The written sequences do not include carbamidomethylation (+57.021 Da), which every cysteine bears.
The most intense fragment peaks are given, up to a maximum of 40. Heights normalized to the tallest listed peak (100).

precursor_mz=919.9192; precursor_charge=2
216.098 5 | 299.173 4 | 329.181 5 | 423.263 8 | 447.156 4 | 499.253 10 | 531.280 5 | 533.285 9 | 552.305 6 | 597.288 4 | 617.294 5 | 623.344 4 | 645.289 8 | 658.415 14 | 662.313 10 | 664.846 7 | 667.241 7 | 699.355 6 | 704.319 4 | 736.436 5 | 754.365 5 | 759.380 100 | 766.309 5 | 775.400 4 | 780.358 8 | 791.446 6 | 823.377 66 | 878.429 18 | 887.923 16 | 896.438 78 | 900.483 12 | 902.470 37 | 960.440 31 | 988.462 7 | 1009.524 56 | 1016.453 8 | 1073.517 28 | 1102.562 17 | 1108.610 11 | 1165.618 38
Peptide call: MAEDYGVLHPEGM(+15.99)AFR (probable)
Molecular formula: C80H119N21O25S2
Bond coverage: 7 of 15
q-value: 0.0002
Taxon: Toxoplasma gondii
Residues the ladder does not order: M1-E3, Y5-G6, P10-E11, G12-R16
Fragment assignments: 759.38 (y7-CH4SO), 896.44 (y8-CH4SO), 823.38 (y7), 1009.52 (y9-CH4SO), 1165.62 (y11-CH4SO), 960.44 (y8), 1073.52 (y9), 533.29 (y5-CH4SO), 1016.45 (b9), 667.24 (b6), 988.46 (a9), 766.31 (b7), 754.37 (y13(2+)), 447.16 (b4), 597.29 (y5)

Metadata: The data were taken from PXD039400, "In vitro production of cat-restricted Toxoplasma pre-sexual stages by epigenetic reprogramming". Organisms in this study: Homo sapiens and Toxoplasma gondii RH. Recorded for this sample: strain: RH AP2XII-1 mAID / AP2XI-2 mAID; material: infected human foreskin fibroblast cells; genotype: AP2XII-1 and AP2XI-2 conditional double knockdown (auxin-inducible degron); treatment: indole-3-acetic acid (AP2 depletion); time: 48 h; medium: DMEM with 10% fetal bovine serum. Digested with trypsin. The measurements were made on Q Exactive HF.